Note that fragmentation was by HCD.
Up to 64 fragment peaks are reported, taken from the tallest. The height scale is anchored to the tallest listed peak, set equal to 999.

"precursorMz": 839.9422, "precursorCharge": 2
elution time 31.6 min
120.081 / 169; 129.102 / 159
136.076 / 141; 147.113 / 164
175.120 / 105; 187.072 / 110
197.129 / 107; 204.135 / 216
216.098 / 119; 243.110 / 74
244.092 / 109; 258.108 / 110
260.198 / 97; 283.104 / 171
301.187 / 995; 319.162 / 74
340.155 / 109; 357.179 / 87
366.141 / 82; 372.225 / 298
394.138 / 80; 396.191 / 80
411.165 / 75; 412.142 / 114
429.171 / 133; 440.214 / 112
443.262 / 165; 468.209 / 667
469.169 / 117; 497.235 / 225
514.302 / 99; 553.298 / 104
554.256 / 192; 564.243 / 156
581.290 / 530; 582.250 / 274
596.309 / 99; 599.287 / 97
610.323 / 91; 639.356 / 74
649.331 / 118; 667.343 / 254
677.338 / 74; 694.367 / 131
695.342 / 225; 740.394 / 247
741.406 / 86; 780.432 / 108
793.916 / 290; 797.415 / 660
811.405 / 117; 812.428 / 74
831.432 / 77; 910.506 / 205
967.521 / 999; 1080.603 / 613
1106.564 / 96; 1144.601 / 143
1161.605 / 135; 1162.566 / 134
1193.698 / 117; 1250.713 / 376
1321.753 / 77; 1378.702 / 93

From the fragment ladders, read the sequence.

The precursor at m/z 839.9422 with charge 2+ has a neutral mass of 1677.870 Da.

y ladder, starting at 19.018 for water plus a proton, read from the C-terminus:
y1 147.113: +128.095 = K
y2 204.135: +57.022 = G
y3 301.187: +97.052 = P
y4 372.225: +71.038 = A
y5 443.262: +71.037 = A
y6 514.302: +71.040 = A
y8 740.394: +226.092 = a gap that fits E + P (order open)
y9 797.415: +57.021 = G
y10 910.506: +113.091 = L/I
y11 967.521: +57.015 = G
y12 1080.603: +113.082 = L/I
y13 1193.698: +113.095 = L/I
y14 1250.713: +57.015 = G
y15 1321.753: +71.040 = A
Whole peptide (MH+) minus the last y ion: 357.12 = an open gap

The b series goes from the N-terminus, and its starting value is a proton (1.007):
b? 187.072: +186.065 = a gap that fits W, or A + D, or E + G (order open)
b? 244.092: +57.020 = G
b? 429.171: +185.079 = a gap that fits A + N, or G + Q (order open)
b? 599.287: +170.116 = a gap that fits A + V, or G + L/I (order open)
b? 1378.702: +779.415 = an open gap
Between the last b ion and the whole peptide (MH+ - H2O): 282.16 = an open gap

Given the precursor mass, the b ion at 244.092 and the y ion at 1321.753 break bonds that are 114.04 apart: N

Combined: <186.065>GNAGLLGLG<226.092>AAAPGK. These steps give only the mass of each gap. I and L are not distinguished.

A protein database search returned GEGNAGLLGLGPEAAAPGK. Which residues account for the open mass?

Gap 186.065 -> GE (186.064)
Gap 226.092 -> PE (226.095)
The peptide's calculated mass is 1677.869 Da.

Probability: 99%
Assigned peaks: [(147.113, "y1"), (204.135, "y2"), (301.187, "y3"), (372.225, "y4"), (443.262, "y5"), (514.302, "y6"), (740.394, "y8"), (797.415, "y9"), (910.506, "y10"), (967.521, "y11"), (1080.603, "y12"), (1193.698, "y13"), (1250.713, "y14"), (1321.753, "y15"), (187.072, "b2"), (244.092, "b3"), (429.171, "b5"), (599.287, "b7"), (1378.702, "b16"), (129.102, "y1-H2O"), (411.165, "b5-H2O"), (412.142, "b5-NH3"), (469.169, "b6-NH3"), (582.250, "b7-NH3"), (695.342, "b8-NH3"), (216.098, "a3"), (831.432, "p-NH3++"), (243.110, "GNA internal"), (440.214, "PEAAA internal")]